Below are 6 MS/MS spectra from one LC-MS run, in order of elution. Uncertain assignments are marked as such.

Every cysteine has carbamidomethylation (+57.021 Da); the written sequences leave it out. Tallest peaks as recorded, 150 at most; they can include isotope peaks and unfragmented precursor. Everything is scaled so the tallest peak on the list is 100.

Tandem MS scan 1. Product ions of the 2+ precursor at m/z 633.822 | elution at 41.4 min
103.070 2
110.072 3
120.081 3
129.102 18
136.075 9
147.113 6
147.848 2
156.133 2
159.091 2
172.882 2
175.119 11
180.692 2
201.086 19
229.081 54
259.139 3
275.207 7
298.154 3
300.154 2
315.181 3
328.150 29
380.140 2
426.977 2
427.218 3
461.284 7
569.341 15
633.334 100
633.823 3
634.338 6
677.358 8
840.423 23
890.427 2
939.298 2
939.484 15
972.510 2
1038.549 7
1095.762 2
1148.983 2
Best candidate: (+26)-SDVVYTDWKK
Chance of being right: 0.85
Lower-ranked matches: none
Interpreted peaks:
m/z 147.113: y1
m/z 275.207: y2
m/z 461.284: y3
m/z 677.358: y5
m/z 840.423: y6
m/z 939.484: y7
m/z 1038.549: y8
m/z 229.081: b2
m/z 328.150: b3
m/z 427.218: b4
m/z 129.102: y1-18
m/z 201.086: a2
m/z 300.154: a3
m/z 633.823: parent(2+)
m/z 315.181: internal-WK
m/z 136.075: immonium Y
m/z 159.091: immonium W

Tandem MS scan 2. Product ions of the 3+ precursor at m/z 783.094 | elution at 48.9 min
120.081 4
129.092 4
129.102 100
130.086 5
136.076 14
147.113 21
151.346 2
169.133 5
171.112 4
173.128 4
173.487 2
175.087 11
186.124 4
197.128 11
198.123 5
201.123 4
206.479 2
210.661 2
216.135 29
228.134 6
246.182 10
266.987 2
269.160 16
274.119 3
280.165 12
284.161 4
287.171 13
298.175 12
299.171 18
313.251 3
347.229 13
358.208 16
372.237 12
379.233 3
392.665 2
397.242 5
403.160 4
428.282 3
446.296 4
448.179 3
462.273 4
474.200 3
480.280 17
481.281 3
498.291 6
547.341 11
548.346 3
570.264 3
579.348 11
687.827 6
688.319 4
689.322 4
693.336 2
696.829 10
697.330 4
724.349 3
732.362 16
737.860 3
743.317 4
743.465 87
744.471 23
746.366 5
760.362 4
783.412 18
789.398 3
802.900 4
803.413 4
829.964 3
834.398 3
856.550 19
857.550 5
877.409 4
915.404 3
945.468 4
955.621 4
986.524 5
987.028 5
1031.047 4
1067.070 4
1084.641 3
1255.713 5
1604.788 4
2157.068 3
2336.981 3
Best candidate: SKAAW(ox)EAGKFGNEVIPVTVTVK
Chance of being right: 0.75
Lower-ranked matches: none
Interpreted peaks:
m/z 147.113: y1
m/z 246.182: y2
m/z 347.229: y3
m/z 446.296: y4
m/z 547.341: y5
m/z 743.465: y7
m/z 372.237: y7(2+)
m/z 856.550: y8
m/z 955.621: y9
m/z 1084.641: y10
m/z 1255.713: y12
m/z 829.964: y16(2+)
m/z 1031.047: y19(2+)
m/z 216.135: b2
m/z 287.171: b3
m/z 358.208: b4
m/z 689.322: b6
m/z 760.362: b7
m/z 945.468: b9
m/z 696.829: b13(2+)
m/z 746.366: b14(2+)
m/z 1604.788: b15
m/z 802.900: b15(2+)
m/z 129.102: y1-18
m/z 130.086: y1-17
m/z 428.282: y4-18
m/z 986.524: y18-18(2+)
m/z 198.123: b2-18
m/z 269.160: b3-18
m/z 687.827: b13-18(2+)
m/z 688.319: b13-17(2+)
m/z 737.860: b14-17(2+)
m/z 732.362: a7
m/z 169.133: internal-PV-28
m/z 173.128: internal-VT-28
m/z 186.124: internal-GK
m/z 197.128: internal-PV
m/z 201.123: internal-VT
m/z 274.119: internal-AW(ox)
m/z 280.165: internal-PVT-18
m/z 298.175: internal-PVT
m/z 397.242: internal-PVTV
m/z 403.160: internal-AW(ox)E
m/z 448.179: internal-FGNE
m/z 474.200: internal-AAW(ox)E
m/z 498.291: internal-PVTVT
m/z 120.081: immonium F
m/z 548.346: y5 isotope
m/z 697.330: b13(2+) isotope
m/z 744.471: y7 isotope
m/z 857.550: y8 isotope
m/z 987.028: y18-18(2+) isotope

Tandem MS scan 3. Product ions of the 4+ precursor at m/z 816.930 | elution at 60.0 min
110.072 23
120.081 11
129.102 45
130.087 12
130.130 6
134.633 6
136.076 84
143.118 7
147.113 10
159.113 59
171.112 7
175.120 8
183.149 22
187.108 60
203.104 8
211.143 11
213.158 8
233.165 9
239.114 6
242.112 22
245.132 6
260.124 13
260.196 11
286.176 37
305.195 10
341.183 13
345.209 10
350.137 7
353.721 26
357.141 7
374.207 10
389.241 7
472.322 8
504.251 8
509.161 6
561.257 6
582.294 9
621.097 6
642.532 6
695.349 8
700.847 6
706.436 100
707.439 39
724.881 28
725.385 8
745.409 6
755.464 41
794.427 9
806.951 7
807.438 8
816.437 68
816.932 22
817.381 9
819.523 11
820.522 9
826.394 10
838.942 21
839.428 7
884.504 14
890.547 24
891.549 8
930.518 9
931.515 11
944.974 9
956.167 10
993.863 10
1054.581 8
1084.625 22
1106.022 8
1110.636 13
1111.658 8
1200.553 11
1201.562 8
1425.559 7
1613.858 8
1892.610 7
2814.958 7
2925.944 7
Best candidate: SVVLMSHLGRPDGVPMPDKYSLEPVAVELK as its M+1 isotope
Chance of being right: 0.40
Lower-ranked matches: none
Interpreted peaks:
m/z 147.113: y1
m/z 260.196: y2
m/z 389.241: y3
m/z 755.464: y7
m/z 884.504: y8
m/z 1084.625: y10
m/z 794.427: y14(2+)
m/z 187.108: b2
m/z 286.176: b3
m/z 724.881: b14(2+)
m/z 838.942: b16(2+)
m/z 944.974: b18(2+)
m/z 129.102: y1-18
m/z 130.087: y1-17
m/z 159.113: a2
m/z 143.118: internal-LG-28
m/z 171.112: internal-LG
m/z 213.158: internal-VL
m/z 245.132: internal-LM
m/z 341.183: internal-PDK
m/z 110.072: immonium H
m/z 136.076: immonium Y
m/z 725.385: b14(2+) isotope

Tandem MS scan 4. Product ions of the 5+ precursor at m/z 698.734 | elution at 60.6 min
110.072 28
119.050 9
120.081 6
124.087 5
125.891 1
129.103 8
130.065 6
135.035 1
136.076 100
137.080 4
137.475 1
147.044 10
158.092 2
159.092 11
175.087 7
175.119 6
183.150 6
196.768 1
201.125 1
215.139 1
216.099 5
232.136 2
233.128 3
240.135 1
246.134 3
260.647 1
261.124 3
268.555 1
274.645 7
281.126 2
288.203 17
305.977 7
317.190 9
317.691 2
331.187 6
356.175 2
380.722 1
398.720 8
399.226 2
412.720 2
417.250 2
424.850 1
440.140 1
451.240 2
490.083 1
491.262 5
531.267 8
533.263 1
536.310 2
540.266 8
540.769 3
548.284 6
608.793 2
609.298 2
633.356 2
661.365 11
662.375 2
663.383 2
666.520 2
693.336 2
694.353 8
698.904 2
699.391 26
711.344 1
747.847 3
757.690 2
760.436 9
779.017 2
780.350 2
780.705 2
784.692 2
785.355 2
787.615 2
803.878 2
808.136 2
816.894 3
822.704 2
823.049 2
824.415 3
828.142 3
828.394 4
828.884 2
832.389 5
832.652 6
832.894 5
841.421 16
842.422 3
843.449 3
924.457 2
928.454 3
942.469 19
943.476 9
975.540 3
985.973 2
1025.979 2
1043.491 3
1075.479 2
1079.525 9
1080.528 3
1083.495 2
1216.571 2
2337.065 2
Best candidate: YPIEHGIITNWDDM(ox)EKIW(ox)HHTFYNELR
Chance of being right: 0.65
Lower-ranked matches: none
Interpreted peaks:
m/z 175.119: y1
m/z 288.203: y2
m/z 417.250: y3
m/z 694.353: y5
m/z 841.421: y6
m/z 942.469: y7
m/z 1079.525: y8
m/z 540.266: y8(2+)
m/z 608.793: y9(2+)
m/z 1025.979: y15(2+)
m/z 1083.495: y16(2+)
m/z 784.692: y17(3+)
m/z 822.704: y18(3+)
m/z 261.124: b2
m/z 158.092: y1-17
m/z 924.457: y7-18
m/z 531.267: y8-18(2+)
m/z 711.344: b12-18(2+)
m/z 233.128: a2
m/z 215.139: internal-IT
m/z 216.099: internal-TN
m/z 110.072: immonium H
m/z 120.081: immonium F
m/z 136.076: immonium Y
m/z 159.092: immonium W
m/z 137.080: immonium Y isotope
m/z 540.769: y8(2+) isotope
m/z 609.298: y9(2+) isotope
m/z 842.422: y6 isotope
m/z 943.476: y7 isotope
m/z 1080.528: y8 isotope

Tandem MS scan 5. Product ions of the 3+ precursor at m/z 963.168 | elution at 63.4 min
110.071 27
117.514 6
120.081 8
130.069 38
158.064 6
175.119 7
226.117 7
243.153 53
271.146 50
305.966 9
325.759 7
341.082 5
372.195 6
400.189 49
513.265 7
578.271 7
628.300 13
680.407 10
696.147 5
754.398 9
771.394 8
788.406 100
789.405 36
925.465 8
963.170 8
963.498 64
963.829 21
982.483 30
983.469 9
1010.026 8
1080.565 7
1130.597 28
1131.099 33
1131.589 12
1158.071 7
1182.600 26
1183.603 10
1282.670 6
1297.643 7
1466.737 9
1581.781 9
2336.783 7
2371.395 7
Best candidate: (+26)-MLEIDPQKVNINGGAVSLGHPIGMSGAR
Chance of being right: 0.40
Lower-ranked matches: none
Interpreted peaks:
m/z 175.119: y1
m/z 578.271: y6
m/z 788.406: y8
m/z 925.465: y9
m/z 982.483: y10
m/z 1182.600: y12
m/z 1466.737: y16
m/z 1130.597: y23(2+)
m/z 158.064: b1
m/z 271.146: b2
m/z 400.189: b3
m/z 513.265: b4
m/z 628.300: b5
m/z 1080.565: b9
m/z 130.069: a1
m/z 243.153: a2
m/z 372.195: a3
m/z 963.170: parent(3+)
m/z 226.117: internal-PQ
m/z 680.407: internal-PQKVNI
m/z 110.071: immonium H
m/z 789.405: y8 isotope
m/z 1131.099: y23(2+) isotope
m/z 1183.603: y12 isotope

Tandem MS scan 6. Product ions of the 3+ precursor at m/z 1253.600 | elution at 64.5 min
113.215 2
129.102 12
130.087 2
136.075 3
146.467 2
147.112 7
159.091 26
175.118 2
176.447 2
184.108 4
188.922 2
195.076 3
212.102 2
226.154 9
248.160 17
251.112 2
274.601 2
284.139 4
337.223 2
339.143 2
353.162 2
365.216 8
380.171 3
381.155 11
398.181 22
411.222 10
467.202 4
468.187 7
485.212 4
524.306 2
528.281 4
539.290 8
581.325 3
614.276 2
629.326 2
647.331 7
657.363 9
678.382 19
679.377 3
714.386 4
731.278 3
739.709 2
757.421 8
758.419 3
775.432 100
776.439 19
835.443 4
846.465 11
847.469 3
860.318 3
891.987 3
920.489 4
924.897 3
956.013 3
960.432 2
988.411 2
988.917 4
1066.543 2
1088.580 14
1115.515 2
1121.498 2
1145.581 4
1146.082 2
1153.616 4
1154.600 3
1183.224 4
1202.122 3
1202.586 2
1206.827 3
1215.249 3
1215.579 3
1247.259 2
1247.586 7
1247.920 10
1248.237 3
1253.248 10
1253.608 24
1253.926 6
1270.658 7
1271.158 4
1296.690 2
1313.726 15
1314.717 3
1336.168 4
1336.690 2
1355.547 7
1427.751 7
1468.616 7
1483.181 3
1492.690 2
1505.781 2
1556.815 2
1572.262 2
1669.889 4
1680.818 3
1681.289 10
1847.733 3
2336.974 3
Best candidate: NPWSMDENLMHISYEAGILENPKNQAPPGLYTK as its M+1 isotope
Chance of being right: 0.65
Lower-ranked matches: NPWSMDEN(deam)LMHISYEAGILENPKNQAPPGLYTK (0.25)
Interpreted peaks for the first candidate:
m/z 147.112: y1
m/z 248.160: y2
m/z 411.222: y3
m/z 524.306: y4
m/z 581.325: y5
m/z 678.382: y6
m/z 775.432: y7
m/z 846.465: y8
m/z 1088.580: y10
m/z 1313.726: y12
m/z 657.363: y12(2+)
m/z 1427.751: y13
m/z 714.386: y13(2+)
m/z 1556.815: y14
m/z 1669.889: y15
m/z 835.443: y15(2+)
m/z 891.987: y16(2+)
m/z 920.489: y17(2+)
m/z 956.013: y18(2+)
m/z 1145.581: y21(2+)
m/z 1202.122: y22(2+)
m/z 1270.658: y23(2+)
m/z 1336.168: y24(2+)
m/z 1680.818: y30(2+)
m/z 1215.249: y32(3+)
m/z 212.102: b2
m/z 398.181: b3
m/z 485.212: b4
m/z 731.278: b6
m/z 860.318: b7
m/z 1355.547: b11
m/z 1468.616: b12
m/z 1847.733: b15
m/z 988.411: b17(2+)
m/z 129.102: y1-18
m/z 130.087: y1-17
m/z 757.421: y7-18
m/z 1296.690: y12-17
m/z 195.076: b2-17
m/z 380.171: b3-18
m/z 381.155: b3-17
m/z 467.202: b4-18
m/z 468.187: b4-17
m/z 1483.181: b26-18(2+)
m/z 184.108: a2
m/z 1247.259: parent-18(3+)
m/z 1247.586: parent-17(3+)
m/z 226.154: internal-PK
m/z 284.139: internal-PW
m/z 365.216: internal-PPGL
m/z 528.281: internal-PPGLY
m/z 539.290: internal-PKNQA
m/z 629.326: internal-PPGLYT
m/z 136.075: immonium Y
m/z 159.091: immonium W
m/z 758.419: y7-18 isotope
m/z 776.439: y7 isotope
m/z 847.469: y8 isotope
m/z 988.917: b17(2+) isotope
m/z 1146.082: y21(2+) isotope
m/z 1215.579: y32(3+) isotope
m/z 1247.920: parent-17(3+) isotope
m/z 1271.158: y23(2+) isotope

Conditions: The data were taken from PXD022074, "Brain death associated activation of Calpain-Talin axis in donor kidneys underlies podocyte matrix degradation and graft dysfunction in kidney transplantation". Taxonomy: Homo sapiens. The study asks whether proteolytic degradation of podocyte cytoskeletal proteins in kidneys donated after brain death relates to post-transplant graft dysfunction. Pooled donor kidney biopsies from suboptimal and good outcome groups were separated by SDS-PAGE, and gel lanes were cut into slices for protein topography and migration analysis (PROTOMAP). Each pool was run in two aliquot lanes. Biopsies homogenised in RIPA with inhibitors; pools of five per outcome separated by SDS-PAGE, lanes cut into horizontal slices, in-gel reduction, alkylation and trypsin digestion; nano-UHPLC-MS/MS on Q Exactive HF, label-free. Experimental condition: run type: fraction series; material: kidney cortex biopsy, pooled; fraction: gel slice 15. Digest: trypsin. The instrument used was Q Exactive HF.